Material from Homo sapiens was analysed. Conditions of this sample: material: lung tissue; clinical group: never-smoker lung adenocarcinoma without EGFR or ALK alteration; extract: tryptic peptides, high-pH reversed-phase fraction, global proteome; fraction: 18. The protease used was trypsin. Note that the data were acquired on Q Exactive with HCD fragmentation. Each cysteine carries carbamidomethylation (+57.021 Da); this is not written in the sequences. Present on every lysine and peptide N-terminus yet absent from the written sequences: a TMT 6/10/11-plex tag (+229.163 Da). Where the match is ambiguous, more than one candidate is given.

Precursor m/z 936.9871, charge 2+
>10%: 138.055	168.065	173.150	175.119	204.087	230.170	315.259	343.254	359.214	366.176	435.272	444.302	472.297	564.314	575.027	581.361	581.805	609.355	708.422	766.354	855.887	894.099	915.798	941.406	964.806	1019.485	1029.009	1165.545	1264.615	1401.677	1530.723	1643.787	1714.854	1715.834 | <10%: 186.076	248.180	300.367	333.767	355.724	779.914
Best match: IEHVEQNTEEFLR (0.99)
PTMs: only the fixed ones
Error: +0.9 ppm
Protein: Protein mono-ADP-ribosyltransferase PARP4 (PARP4, Q9UKK3)
Location: 382-394
Organism: Homo sapiens
Order not shown by the fragments: E5-E9, F11-L12
Ions assigned: 175.12 = y_1 | 230.17 = tag ion | 315.26 = a_1 | 343.25 = b_1 | 366.18 = EHV internal | 435.27 = y_3 | 444.30 = a_2 | 472.30 = b_2 | 564.31 = y_4 | 581.36 = a_3 | 581.81 = b_8-H2O²⁺ | 609.36 = b_3 | 708.42 = b_4 | 1019.49 = y_8-NH3 | 1165.55 = y_9 | 1264.62 = y_10 | 1401.68 = y_11 | 1530.72 = y_12